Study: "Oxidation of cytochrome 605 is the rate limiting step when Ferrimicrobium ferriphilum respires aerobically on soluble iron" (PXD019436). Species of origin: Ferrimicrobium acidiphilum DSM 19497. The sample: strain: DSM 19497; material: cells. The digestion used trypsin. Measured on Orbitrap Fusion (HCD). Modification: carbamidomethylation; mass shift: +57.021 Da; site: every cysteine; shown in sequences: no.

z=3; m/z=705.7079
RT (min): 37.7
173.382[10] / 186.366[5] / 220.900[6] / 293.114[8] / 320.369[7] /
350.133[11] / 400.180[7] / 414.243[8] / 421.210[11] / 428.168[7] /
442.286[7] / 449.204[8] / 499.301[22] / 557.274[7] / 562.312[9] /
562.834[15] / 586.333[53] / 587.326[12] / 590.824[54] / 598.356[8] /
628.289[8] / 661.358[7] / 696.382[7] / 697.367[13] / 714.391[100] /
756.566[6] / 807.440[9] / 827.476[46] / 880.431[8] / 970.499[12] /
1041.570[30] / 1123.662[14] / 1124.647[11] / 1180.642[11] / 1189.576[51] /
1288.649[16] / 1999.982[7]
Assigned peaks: 499.301 is y4, 586.333 is y5 +S, 714.391 is y6 +Q, 827.476 is y7 +I, 414.243 is y7++, 1041.570 is y9 +DV, 293.114 is b2 +YE, 350.133 is b3 +G, 449.204 is b4 +V, 661.358 is b6 +IV, 1189.576 is b11, 1288.649 is b12 +V, 696.382 is y6-H2O, 697.367 is y6-NH3, 421.210 is a4
Candidates, best first: {"YEGVIVENGLDVIQSPNLR": "almost certain"}
Modifications: none | Formula: C93H151N25O31 | Theoretical neutral mass: 2114.1008 Da | Intensity explained: 62% | Bond coverage: 10 of 18 | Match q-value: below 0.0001